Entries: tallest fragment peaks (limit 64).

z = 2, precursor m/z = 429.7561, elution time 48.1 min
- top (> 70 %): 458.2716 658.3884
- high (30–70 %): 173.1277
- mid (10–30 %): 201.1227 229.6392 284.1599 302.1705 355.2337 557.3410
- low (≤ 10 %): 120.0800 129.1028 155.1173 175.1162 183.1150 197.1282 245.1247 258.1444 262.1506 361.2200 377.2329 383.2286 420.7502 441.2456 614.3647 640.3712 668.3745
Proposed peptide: SLTVPVSR [0.99]
Theoretical neutral mass: 857.4971 Da | Mass error: +0.7 ppm | Explained intensity: 94% | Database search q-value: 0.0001 | Neutral mass: 857.498 Da | Residues whose order the peaks leave open: S1-L2
Fragment assignments: 173.1277 (a2) | 175.1162 (y1) | 183.1150 (b2-H2O) | 197.1282 (VP internal) | 201.1227 (b2) | 229.6392 (y4²⁺) | 245.1247 (y2-NH3) | 262.1506 (y2) | 284.1599 (b3-H2O) | 302.1705 (b3) | 361.2200 (y3) | 377.2329 (y7-H2O²⁺) | 383.2286 (b4-H2O) | 420.7502 (p-H2O²⁺) | 441.2456 (y4-NH3) | 458.2716 (y4) | 557.3410 (y5) | 640.3712 (y6-H2O) | 658.3884 (y6)

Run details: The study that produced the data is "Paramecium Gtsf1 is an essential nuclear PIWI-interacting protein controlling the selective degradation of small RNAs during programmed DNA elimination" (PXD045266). The biological source of the sample is Paramecium triaurelia. Sample conditions: strain: 51; material: whole cells; time: about 1.5 h before onset of autogamy; extract: anti-FLAG immunoprecipitation. Proteins were proteolysed with trypsin. Run on LTQ Orbitrap Elite.